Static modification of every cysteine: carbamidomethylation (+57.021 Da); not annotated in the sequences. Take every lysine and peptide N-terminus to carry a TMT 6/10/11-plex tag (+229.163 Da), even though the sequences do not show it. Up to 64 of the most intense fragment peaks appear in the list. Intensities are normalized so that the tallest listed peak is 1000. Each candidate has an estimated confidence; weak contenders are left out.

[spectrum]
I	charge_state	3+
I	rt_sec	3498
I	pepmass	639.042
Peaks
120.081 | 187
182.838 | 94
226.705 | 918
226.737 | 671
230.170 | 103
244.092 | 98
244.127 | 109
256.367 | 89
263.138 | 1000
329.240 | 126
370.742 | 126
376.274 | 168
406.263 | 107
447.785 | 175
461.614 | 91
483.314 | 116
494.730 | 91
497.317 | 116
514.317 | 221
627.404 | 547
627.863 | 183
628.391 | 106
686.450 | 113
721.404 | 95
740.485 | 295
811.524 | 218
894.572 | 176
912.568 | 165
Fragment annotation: Imm-F 120.081, cleaved tag 230.170, internal NE 244.092, y2 263.138, b3 514.317, b4 627.404, b5 740.485, b6 811.524, b7 912.568
Leading candidate: GQVLLATVNEATIIPF (90%)
Modified residues: only the fixed ones; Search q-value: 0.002; Precursor neutral mass: 1914.104 Da; Specificity: one end was not made by the enzyme

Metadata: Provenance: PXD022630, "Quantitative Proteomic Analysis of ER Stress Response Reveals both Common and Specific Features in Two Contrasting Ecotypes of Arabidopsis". This sample is of Arabidopsis thaliana origin. The digest was prepared with trypsin. The instrument in this experiment was Q Exactive; ions were fragmented by HCD.